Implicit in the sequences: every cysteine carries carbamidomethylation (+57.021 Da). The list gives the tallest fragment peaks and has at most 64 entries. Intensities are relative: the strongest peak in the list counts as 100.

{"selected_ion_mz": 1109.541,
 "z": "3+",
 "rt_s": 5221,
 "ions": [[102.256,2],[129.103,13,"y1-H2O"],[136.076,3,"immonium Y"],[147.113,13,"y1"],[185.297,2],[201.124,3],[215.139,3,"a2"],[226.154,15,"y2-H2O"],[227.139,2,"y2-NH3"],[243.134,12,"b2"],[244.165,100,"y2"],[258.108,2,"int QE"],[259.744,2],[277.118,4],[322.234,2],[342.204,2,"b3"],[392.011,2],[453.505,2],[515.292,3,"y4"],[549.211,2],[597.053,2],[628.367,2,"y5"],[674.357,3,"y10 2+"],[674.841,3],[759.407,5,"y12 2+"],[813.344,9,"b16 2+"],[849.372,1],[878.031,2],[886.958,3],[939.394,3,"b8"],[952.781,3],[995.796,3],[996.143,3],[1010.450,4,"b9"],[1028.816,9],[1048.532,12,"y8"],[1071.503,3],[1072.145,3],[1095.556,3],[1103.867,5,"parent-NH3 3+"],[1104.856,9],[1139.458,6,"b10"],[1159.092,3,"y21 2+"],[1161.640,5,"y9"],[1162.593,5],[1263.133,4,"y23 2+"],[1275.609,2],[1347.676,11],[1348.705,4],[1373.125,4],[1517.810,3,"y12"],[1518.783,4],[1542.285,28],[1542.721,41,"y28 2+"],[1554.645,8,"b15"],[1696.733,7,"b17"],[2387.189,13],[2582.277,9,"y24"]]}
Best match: IEVENCGHAESAAEGAALGIWLYQELRDPK (confidence 0.50); or IEVENCGHAESAAEGAALGIWIYQELRDPK (confidence 0.50)
Leucine and isoleucine cannot be told apart here.

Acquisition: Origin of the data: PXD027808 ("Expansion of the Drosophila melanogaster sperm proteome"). Sample species: Drosophila melanogaster. Experimental condition: strain: w1118; material: sperm from seminal vesicles; time: 7 days old; medium: cornmeal medium. The protease here was trypsin. The instrument in this experiment was Q Exactive.